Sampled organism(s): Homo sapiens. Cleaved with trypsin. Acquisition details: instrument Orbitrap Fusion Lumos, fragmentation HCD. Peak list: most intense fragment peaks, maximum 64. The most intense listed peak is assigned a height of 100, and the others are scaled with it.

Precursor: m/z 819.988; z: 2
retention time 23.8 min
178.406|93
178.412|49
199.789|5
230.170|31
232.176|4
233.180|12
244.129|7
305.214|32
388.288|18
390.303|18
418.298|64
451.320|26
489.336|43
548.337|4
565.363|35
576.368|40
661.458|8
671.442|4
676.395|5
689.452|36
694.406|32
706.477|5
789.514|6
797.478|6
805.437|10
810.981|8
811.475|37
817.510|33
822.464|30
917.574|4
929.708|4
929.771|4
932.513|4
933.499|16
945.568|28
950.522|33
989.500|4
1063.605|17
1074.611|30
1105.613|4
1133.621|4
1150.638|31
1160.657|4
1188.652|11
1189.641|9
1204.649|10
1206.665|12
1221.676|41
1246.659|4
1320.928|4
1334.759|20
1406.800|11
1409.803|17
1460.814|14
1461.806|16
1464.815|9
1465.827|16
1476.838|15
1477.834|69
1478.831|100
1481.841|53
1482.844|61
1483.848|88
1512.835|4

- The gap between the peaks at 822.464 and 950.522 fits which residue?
  The gap comes to 128.058. The residue that fits is glutamine (Q), residue mass 128.059.

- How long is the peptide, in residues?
  Peptide length = 9 residues.

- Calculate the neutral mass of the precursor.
  It is 1637.961 Da, since (m/z − 1.00728) × 2 gives that value.

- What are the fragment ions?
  [(451.320, "y1"), (565.363, "y2"), (694.406, "y3"), (822.464, "y4"), (950.522, "y5"), (1063.605, "y6"), (1150.638, "y7"), (1221.676, "y8"), (418.298, "b1"), (489.336, "b2"), (576.368, "b3"), (689.452, "b4"), (817.510, "b5"), (945.568, "b6"), (1074.611, "b7"), (1188.652, "b8"), (548.337, "y2-NH3"), (676.395, "y3-H2O"), (805.437, "y4-NH3"), (932.513, "y5-H2O"), (933.499, "y5-NH3"), (1133.621, "y7-NH3"), (1204.649, "y8-NH3"), (671.442, "b4-H2O"), (390.303, "a1"), (661.458, "a4"), (789.514, "a5"), (917.574, "a6"), (1160.657, "a8"), (810.981, "p-H2O^2"), (811.475, "p-NH3^2"), (305.214, "cleaved tag")]

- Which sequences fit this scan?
    (+304.21)-LASLQQENK(+304.21) [99%]

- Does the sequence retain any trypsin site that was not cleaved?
  None.

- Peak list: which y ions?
  y1, y2, y3, y4, y5, y6, y7 and y8.